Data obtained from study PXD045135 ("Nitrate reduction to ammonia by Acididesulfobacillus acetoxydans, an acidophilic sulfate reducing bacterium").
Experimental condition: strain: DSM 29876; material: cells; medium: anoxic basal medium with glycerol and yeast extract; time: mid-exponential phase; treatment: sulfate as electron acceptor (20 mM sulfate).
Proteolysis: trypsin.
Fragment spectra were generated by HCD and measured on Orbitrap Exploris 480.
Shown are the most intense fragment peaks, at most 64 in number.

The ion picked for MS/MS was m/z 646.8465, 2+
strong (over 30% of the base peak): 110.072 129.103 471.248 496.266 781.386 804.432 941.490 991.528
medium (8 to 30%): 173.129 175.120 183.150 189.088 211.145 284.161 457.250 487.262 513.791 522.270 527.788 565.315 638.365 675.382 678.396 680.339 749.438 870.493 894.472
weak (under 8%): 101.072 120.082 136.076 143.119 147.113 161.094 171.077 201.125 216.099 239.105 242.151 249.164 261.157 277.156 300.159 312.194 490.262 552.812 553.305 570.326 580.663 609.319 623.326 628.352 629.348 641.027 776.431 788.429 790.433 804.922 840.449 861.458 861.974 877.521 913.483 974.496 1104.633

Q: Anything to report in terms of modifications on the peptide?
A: No, none to report.

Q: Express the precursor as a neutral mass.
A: 1291.678 Da, found by subtracting 1.00728 from the m/z and multiplying the difference by 2.

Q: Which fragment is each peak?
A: y9 at 991.53, y7 at 781.39, y9^2 at 496.27, y6 at 680.34, y9-H2O^2 at 487.26, b3-H2O at 284.16, y4 at 522.27, y8 at 894.47, b2 at 189.09, y1 at 175.12, Y immonium at 136.08, b2-H2O at 171.08, a2 at 161.09, int(PLT) at 312.19, y9-NH3 at 974.50, y10^2 at 552.81

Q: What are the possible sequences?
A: TSLPLTGTPYSR
Conf.: almost certain

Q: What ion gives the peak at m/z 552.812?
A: Ion: y10^2. m/z: 552.812. Corresponds to the last 10 residues (LPLTGTPYSR), charge 2+.

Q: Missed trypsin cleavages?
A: It has none.

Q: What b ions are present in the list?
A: b2.